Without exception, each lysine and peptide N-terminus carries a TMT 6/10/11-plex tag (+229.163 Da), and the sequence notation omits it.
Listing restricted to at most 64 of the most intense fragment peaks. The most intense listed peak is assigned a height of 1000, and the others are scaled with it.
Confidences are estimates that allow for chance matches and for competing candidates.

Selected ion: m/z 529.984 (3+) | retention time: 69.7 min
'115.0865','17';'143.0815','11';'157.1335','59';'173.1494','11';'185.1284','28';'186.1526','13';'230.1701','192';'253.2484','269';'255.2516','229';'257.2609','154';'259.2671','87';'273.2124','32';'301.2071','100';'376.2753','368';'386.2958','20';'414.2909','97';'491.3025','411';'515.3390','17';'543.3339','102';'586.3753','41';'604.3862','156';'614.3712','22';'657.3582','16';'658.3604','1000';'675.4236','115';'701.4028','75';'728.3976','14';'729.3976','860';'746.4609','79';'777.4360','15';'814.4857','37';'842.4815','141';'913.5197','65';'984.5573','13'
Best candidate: ALEDAIAAIDK
Reliability: 0.99
Close rivals: none
Monoisotopic mass: 1586.9285 Da
Explained intensity: 83%
Protein match: T-complex protein 1 subunit gamma (KIW84_013250, A0A9D5BJK4)
Precursor neutral mass: 1586.930 Da
Order not shown by the fragments: none
Fragment annotation: int(AA-CO) (115.0865) | int(AA) (143.0815) | int(AI-CO) (157.1335) | int(AI) (185.1284) | cleaved tag (230.1701) | a1+ (273.2124) | b1+ (301.2071) | y1+ (376.2753) | a2+ (386.2958) | b2+ (414.2909) | y2+ (491.3025) | a3+ (515.3390) | b3+ (543.3339) | y3-H2O+ (586.3753) | y3+ (604.3862) | b4+ (658.3604) | y4+ (675.4236) | a5+ (701.4028) | b5+ (729.3976) | y5+ (746.4609) | a6+ (814.4857) | b6+ (842.4815) | b7+ (913.5197) | b8+ (984.5573)

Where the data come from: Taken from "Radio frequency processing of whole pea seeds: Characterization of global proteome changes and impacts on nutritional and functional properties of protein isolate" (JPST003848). The sample was prepared from Lathyrus oleraceus subsp. oleraceus. The sample: material: seed protein isolate. Digest: trypsin. MS instrument: Q Exactive.